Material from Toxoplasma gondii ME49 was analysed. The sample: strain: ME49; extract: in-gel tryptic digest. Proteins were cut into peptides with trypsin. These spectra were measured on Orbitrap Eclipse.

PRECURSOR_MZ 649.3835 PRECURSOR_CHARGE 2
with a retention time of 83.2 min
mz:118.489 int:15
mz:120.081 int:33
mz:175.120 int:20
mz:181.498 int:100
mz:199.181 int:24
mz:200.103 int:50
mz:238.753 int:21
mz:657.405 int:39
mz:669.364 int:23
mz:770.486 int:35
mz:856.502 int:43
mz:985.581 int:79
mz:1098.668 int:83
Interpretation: AQLSQILQQLR (99%)
Mods: none | Chemical formula: C56H100N18O17 | Mass error: +0.8 ppm | Share of listed intensity explained: 54% | Cleavages seen: 5 of 10 | Source protein: Ribosome biogenesis protein, putative (TGME49_265110, S8EWC2) | Location: 788-798 | Taxon: Toxoplasma gondii | Observed mass: 1296.752 Da
Fragment matches:
mz:118.489 int:15 = unassigned
mz:120.081 int:33 = unassigned
mz:175.120 int:20 = y1
mz:181.498 int:100 = unassigned
mz:199.181 int:24 = unassigned
mz:200.103 int:50 = b2
mz:238.753 int:21 = unassigned
mz:657.405 int:39 = y5
mz:669.364 int:23 = unassigned
mz:770.486 int:35 = y6
mz:856.502 int:43 = unassigned
mz:985.581 int:79 = y8
mz:1098.668 int:83 = y9